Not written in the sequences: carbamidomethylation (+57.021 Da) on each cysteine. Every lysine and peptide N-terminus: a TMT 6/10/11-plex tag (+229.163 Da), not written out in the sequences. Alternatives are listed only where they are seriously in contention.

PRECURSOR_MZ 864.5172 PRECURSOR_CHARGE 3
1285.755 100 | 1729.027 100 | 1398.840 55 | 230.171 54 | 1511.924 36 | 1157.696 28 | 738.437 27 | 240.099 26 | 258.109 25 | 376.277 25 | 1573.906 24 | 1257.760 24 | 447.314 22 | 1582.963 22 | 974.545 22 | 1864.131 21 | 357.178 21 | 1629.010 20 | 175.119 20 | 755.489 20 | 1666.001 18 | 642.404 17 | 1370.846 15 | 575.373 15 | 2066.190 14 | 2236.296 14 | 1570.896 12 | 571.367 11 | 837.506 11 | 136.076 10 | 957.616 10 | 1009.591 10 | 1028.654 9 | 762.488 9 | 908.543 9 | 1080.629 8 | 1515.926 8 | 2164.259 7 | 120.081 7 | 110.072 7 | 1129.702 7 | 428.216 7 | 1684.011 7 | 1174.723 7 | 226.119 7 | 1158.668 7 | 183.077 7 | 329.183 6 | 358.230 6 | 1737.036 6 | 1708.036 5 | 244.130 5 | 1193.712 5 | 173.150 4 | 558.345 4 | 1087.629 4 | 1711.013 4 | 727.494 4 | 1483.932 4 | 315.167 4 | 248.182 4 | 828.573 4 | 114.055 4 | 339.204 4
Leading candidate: QLKEAEQILATAVYQAK
Posterior probability: 0.99
Modified residues: only the fixed ones; Precursor error: -0.2 ppm; Intensity explained: 59%; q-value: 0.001; Source protein: Mediator of RNA polymerase II transcription subunit 4 (MED4, Q9NPJ6); Observed mass: 2590.530 Da; Stretches of unproven order: L2-K3
Peak identities:
376.277 → y1
447.314 → y2
575.373 → y3
738.437 → y4
837.506 → y5
908.543 → y6
1009.591 → y7
1080.629 → y8
1193.712 → y9
358.230 → b1
828.573 → b3
957.616 → b4
1028.654 → b5
1157.696 → b6
1285.755 → b7
1398.840 → b8
1511.924 → b9
1582.963 → b10
1684.011 → b11
558.345 → y3-NH3
1666.001 → b11-H2O
1737.036 → b12-H2O
1129.702 → a6
1257.760 → a7
1370.846 → a8
1483.932 → a9
226.119 → ATA-H2O internal
240.099 → EQ-H2O internal
244.130 → ATA internal
258.109 → EQ internal
136.076 → imm. Y
230.171 → tag ion

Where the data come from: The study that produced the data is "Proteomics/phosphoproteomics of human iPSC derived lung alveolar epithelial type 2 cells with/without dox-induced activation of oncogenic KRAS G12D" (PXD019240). The sample analysed here came from Homo sapiens. The sample: strain: iPSC line with NKX2-1 GFP and SFTPC tdTomato reporters; material: iPSC-derived alveolar epithelial type 2 cells; genotype: doxycycline-inducible KRAS G12D in AAVS1; extract: whole proteome; tmt mix: doxycycline vs vehicle. Proteins were proteolysed with trypsin. Measured on Q Exactive HF-X. Fragments with a clear isotope pattern were recalculated as singly charged ions.